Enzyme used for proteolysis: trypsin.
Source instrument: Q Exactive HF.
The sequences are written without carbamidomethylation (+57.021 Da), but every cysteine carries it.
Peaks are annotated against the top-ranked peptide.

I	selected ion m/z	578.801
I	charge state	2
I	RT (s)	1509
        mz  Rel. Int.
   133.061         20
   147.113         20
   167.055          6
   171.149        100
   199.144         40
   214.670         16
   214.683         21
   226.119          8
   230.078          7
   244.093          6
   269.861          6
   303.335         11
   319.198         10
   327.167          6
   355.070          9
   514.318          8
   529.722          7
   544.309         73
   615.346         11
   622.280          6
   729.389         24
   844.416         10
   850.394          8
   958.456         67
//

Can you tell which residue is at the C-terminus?
Lysine, symbol K.

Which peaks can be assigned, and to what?
147.113: y1 +K, 319.198: y3 +TA, 544.309: y5 +PQ, 615.346: y6 +A, 729.389: y7 +N, 844.416: y8 +D, 958.456: y9 +N, 199.144: b2 +VV, 171.149: a2, 226.119: int(PQ), 230.078: int(ND), 327.167: int(PQT)

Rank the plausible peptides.
VVNDNAPQTAK (high, 99%)

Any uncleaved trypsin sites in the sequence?
No missed sites.

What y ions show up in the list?
y1, y3, y5, y6, y7, y8 and y9.

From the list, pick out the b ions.
b2.